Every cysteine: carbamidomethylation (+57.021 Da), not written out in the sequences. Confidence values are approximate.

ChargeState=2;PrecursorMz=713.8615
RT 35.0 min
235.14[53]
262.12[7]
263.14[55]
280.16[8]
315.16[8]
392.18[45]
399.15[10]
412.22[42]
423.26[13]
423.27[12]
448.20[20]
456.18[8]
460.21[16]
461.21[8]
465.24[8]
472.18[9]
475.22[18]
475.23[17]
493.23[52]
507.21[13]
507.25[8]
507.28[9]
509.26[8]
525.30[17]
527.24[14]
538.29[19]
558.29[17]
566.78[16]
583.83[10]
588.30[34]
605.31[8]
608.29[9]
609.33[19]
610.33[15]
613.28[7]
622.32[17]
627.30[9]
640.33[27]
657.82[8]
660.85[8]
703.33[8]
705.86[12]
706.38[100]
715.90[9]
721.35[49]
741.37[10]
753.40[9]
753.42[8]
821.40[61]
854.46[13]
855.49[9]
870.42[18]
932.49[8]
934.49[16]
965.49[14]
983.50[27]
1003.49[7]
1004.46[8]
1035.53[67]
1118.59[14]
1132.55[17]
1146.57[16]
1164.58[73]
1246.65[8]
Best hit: YVETIDPADKLY (confident, 99%)
PTMs: none
Precursor error: +4.0 ppm
Protein's organism: Brucella abortus
Neutral mass: 1425.708 Da
Explained peaks: 423.26 [y(3)], 538.29 [y(4)], 609.33 [y(5)], 706.38 [y(6)], 821.40 [y(7)], 934.49 [y(8)], 1035.53 [y(9)], 1164.58 [y(10)], 263.14 [b(2)], 392.18 [b(3)], 493.23 [b(4)], 721.35 [b(6)], 1004.46 [b(9)], 1132.55 [b(10)], 566.78 [b(10)^2], 509.26 [y(9)-H2O^2], 1146.57 [y(10)-H2O], 475.22 [b(4)-H2O], 588.30 [b(5)-H2O], 703.33 [b(6)-H2O], 235.14 [a(2)], 465.24 [a(4)], 399.15 [internal DPAD], 412.22 [internal PADK], 525.30 [internal PADKL]

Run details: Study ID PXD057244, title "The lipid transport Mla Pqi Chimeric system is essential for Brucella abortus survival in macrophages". The sample was sourced from Brucella abortus. Proteolysis was carried out with trypsin. For these measurements the instrument was timsTOF Pro.